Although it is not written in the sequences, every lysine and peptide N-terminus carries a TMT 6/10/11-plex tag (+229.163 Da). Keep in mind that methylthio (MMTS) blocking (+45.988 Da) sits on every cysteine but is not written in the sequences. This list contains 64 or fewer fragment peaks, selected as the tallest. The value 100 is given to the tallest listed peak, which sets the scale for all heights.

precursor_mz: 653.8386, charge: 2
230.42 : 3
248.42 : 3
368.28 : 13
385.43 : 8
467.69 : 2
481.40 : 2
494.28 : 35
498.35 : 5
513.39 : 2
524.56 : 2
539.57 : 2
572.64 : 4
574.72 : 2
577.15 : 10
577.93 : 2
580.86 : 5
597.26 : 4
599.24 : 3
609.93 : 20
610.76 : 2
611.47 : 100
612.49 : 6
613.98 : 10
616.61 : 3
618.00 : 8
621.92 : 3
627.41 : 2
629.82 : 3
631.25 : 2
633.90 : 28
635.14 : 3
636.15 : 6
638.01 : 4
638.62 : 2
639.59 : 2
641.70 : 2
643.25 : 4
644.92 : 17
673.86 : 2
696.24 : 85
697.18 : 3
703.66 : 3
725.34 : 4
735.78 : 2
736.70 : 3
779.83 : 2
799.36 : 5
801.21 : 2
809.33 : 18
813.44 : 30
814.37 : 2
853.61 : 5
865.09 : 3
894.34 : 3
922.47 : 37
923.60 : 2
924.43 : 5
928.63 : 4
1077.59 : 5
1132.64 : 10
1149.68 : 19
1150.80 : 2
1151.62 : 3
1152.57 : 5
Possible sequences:
#1 CDSDILPLR (prob. 99%)
PTMs: only the fixed ones | Monoisotopic mass: 1305.6624 Da | Mass error: +0.2 ppm | Explained intensity: 62% | Bond coverage: 6 of 8 | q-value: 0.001 | Species: Homo sapiens | Order not fixed by the main ion series: S3-D4, P7-L8
Peak identities:
230.42 : 3 = ?
248.42 : 3 = ?
368.28 : 13 = y3-NH3
385.43 : 8 = ?
467.69 : 2 = ?
481.40 : 2 = y4-NH3
494.28 : 35 = b2
498.35 : 5 = y4
513.39 : 2 = ?
524.56 : 2 = ?
539.57 : 2 = ?
572.64 : 4 = ?
574.72 : 2 = ?
577.15 : 10 = ?
577.93 : 2 = ?
580.86 : 5 = ?
597.26 : 4 = ?
599.24 : 3 = ?
609.93 : 20 = ?
610.76 : 2 = ?
611.47 : 100 = y5
612.49 : 6 = y5 M+1
613.98 : 10 = ?
616.61 : 3 = ?
618.00 : 8 = ?
621.92 : 3 = ?
627.41 : 2 = ?
629.82 : 3 = ?
631.25 : 2 = ?
633.90 : 28 = ?
635.14 : 3 = ?
636.15 : 6 = ?
638.01 : 4 = ?
638.62 : 2 = ?
639.59 : 2 = ?
641.70 : 2 = ?
643.25 : 4 = ?
644.92 : 17 = p-H2O²⁺
673.86 : 2 = ?
696.24 : 85 = b4
697.18 : 3 = b4 M+1
703.66 : 3 = ?
725.34 : 4 = ?
735.78 : 2 = ?
736.70 : 3 = ?
779.83 : 2 = ?
799.36 : 5 = ?
801.21 : 2 = ?
809.33 : 18 = b5
813.44 : 30 = y7
814.37 : 2 = y7 M+1
853.61 : 5 = ?
865.09 : 3 = ?
894.34 : 3 = ?
922.47 : 37 = b6
923.60 : 2 = b6 M+1
924.43 : 5 = ?
928.63 : 4 = y8
1077.59 : 5 = ?
1132.64 : 10 = b8
1149.68 : 19 = ?
1150.80 : 2 = ?
1151.62 : 3 = ?
1152.57 : 5 = ?

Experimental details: The sample was prepared from Homo sapiens. The protease here was trypsin. Instrument = Orbitrap Fusion Lumos; fragmentation = CID. Fragment masses are of low resolution, good to about 0.5 m/z.